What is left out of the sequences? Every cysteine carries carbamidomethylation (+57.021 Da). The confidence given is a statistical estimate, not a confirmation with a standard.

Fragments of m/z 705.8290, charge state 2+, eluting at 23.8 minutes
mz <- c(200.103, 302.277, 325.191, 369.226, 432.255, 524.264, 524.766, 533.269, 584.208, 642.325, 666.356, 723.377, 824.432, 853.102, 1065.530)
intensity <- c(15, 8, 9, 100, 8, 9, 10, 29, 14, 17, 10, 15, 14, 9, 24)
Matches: {"ESEPGSSASFGK(lac)R": "low, 40%"}
Precursor neutral mass: 1409.643 Da
Labelled peaks: 432.255 = y3; 524.264 = y10-H2O++; 524.766 = y10-H2O++ 13C; 533.269 = y10++; 666.356 = y5; 824.432 = y7; 1065.530 = y10

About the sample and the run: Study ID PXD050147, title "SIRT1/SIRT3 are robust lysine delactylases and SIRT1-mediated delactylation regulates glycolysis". Organism: Homo sapiens. The sample: strain: HepG2; material: cells; health: hepatoblastoma; genotype: wild type; extract: lysine lactylation peptide enrichment (pan anti-Kla). Peptides were produced with trypsin as the protease. MS2 spectra: HCD, acquired on Q Exactive HF.